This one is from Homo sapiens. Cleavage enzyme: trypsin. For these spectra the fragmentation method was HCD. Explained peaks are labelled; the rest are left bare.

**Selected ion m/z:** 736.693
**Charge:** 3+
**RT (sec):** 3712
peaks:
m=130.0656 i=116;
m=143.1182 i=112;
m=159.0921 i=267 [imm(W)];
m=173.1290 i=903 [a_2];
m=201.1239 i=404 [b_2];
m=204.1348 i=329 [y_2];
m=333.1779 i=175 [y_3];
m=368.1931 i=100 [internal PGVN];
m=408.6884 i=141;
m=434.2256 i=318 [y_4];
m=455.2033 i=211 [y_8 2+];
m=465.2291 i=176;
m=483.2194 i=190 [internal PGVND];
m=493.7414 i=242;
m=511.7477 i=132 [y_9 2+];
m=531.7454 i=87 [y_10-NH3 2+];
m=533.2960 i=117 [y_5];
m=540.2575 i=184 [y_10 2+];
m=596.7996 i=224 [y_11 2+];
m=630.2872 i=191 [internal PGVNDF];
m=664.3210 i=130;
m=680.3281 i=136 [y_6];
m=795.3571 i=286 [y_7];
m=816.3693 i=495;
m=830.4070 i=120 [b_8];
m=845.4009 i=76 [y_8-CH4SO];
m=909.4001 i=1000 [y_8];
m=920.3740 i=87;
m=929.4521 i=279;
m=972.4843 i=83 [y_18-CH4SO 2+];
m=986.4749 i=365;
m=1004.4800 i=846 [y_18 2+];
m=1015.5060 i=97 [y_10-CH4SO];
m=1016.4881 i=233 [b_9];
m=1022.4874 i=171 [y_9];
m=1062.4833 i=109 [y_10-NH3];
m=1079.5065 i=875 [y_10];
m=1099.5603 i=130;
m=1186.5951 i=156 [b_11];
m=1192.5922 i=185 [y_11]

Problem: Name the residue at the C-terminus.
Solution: Residue: lysine (K).

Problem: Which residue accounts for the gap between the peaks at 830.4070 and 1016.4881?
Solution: For a gap of 186.0811, the match is tryptophan (W), with residue mass 186.0793.

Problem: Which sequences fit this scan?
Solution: SLPGVNDFWLGINDM(+15.99)VTEGK, confident

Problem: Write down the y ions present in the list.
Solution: y2, y3, y4, y5, y6, y7, y8, y9, y10, y11 and y18.

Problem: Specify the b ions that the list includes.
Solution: b2, b8, b9 and b11.